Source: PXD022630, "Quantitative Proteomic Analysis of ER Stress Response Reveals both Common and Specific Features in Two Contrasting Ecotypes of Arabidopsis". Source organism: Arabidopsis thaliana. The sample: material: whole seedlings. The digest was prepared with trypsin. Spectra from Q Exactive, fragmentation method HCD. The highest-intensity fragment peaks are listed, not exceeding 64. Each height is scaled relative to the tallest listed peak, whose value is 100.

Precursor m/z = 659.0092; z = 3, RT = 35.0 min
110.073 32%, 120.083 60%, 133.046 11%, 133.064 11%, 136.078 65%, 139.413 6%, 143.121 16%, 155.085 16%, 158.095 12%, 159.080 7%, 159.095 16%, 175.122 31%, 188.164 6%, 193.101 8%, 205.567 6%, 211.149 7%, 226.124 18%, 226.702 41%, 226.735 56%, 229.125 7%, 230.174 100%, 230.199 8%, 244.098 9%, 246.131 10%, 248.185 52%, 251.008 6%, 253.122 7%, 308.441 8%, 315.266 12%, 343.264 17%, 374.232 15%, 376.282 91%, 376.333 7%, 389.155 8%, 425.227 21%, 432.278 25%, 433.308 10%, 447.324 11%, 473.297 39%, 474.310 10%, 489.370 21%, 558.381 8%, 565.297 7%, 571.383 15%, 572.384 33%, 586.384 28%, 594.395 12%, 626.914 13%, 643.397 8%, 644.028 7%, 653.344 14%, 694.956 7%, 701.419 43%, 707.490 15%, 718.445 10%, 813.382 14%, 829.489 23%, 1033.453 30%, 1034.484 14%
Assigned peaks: {"y1 +R": 175.12, "y3 +SY": 425.23, "y5 +IN[Deamidated]": 653.34, "y6 +C[Carbamidomethyl]": 813.38, "y8 +GY": 1033.45, "b2 +[TMT6plex]-GS": 374.23, "b3 +V": 473.30, "b4 +I": 586.38, "b5 +D": 701.42, "b6 +Q": 829.49, "y1-NH3": 158.10, "internal C[Carbamidomethyl]IN[Deamidated]": 389.16, "imm. C(cam)": 133.05, "imm. Y": 136.08, "whole tag": 230.17}
Leading candidate: [TMT6plex]-GSVIDQLGYC[Carbamidomethyl]IN[Deamidated]SYR, 98%
Modified residues: a TMT 6/10/11-plex tag on the N-terminus, carbamidomethylation on C10 and deamidation on N12
Chemical formula: C83[13C]4H136N21[15N]O28S
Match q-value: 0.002